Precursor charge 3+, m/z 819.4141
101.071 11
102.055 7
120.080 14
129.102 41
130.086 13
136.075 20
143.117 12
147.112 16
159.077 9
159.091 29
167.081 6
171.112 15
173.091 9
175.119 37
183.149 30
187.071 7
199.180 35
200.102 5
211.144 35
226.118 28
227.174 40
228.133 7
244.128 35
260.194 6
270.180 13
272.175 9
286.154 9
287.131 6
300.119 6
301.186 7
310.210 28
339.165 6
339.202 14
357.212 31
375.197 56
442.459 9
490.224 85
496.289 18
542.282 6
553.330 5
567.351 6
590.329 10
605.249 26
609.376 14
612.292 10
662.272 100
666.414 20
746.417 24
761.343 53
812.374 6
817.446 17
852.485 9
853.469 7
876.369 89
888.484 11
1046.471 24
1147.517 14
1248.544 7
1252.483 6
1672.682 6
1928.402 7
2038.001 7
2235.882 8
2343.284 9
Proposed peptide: DKIPIVWLQDTTGIDVGN(deam)DAER
Probability correct: 99%
Calculated mass: 2455.2231 Da; Matched intensity: 67%; Bonds covered: 13 of 21; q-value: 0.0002; Observed mass: 2455.220 Da
Ions assigned:
175.119 y1
375.197 y3
490.224 y4
605.249 y5
662.272 y6
761.343 y7
876.369 y8
1046.471 y10
1147.517 y11
244.128 b2
357.212 b3
567.351 b5
666.414 b6
286.154 y2-H2O
287.131 y2-NH3
226.118 b2-H2O
339.202 b3-H2O
143.117 int(GI-CO)
159.077 int(TG)
171.112 int(GI)
183.149 int(IP-CO)
187.071 int(DA)
211.144 int(IP)
310.210 int(PIV)
496.289 int(PIVW)
609.376 int(PIVWL)
101.071 immonium Q
102.055 immonium E
159.091 immonium W

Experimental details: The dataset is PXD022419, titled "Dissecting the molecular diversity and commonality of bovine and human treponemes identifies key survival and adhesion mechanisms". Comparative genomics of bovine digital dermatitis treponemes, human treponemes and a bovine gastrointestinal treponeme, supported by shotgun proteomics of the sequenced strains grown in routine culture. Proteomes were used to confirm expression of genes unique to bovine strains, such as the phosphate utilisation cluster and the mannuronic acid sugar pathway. Sample details: material: cell pellet. Digestion was done with trypsin. Instrument = Q Exactive.